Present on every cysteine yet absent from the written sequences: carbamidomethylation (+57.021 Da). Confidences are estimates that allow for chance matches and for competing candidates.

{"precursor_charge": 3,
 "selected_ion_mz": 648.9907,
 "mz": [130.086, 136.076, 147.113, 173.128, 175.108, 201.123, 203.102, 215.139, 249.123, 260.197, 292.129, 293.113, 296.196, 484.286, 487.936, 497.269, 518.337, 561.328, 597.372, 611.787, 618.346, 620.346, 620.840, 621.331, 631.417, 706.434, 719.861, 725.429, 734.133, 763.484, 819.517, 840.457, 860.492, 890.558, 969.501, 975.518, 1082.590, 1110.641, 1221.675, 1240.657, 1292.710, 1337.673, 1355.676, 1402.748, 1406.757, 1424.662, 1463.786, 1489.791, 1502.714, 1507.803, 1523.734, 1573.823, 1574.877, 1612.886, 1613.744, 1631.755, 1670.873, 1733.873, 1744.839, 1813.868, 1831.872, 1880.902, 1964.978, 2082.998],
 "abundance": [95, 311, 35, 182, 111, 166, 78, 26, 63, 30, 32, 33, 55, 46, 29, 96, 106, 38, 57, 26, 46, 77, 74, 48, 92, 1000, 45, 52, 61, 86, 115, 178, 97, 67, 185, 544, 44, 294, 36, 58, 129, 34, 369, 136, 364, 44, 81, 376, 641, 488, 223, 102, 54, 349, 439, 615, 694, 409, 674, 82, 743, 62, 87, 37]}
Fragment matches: 147.113 is y_1, 260.197 is y_2, 484.286 is y_4, 597.372 is y_5, 725.429 is y_6, 840.457 is y_7, 969.501 is y_8, 1082.590 is y_9, 1240.657 is y_11, 1355.676 is y_12, 1502.714 is y_13, 1631.755 is y_14, 1744.839 is y_15, 1831.872 is y_16, 201.123 is b_2, 130.086 is y_1-NH3, 1337.673 is y_12-H2O, 1613.744 is y_14-H2O, 1813.868 is y_16-H2O, 296.196 is b_3-H2O, 173.128 is a_2, 215.139 is int TL
Likeliest peptide: ISIEM[+15.9949]N[+0.9840]GTLEDQLSHLK (0.99)
Error: -0.4 ppm | Protein: Alpha-actinin-4 (Actn4, P57780) | Protein positions: 676-692 | Taxon: Mus musculus | Precursor neutral mass: 1943.950 Da

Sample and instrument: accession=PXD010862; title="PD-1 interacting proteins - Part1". The sample was obtained from Mus musculus. Digested with trypsin. Measurements were performed with Orbitrap Fusion Lumos as the instrument. Fragment peaks have been charge-reduced to 1+ wherever their charge could be determined.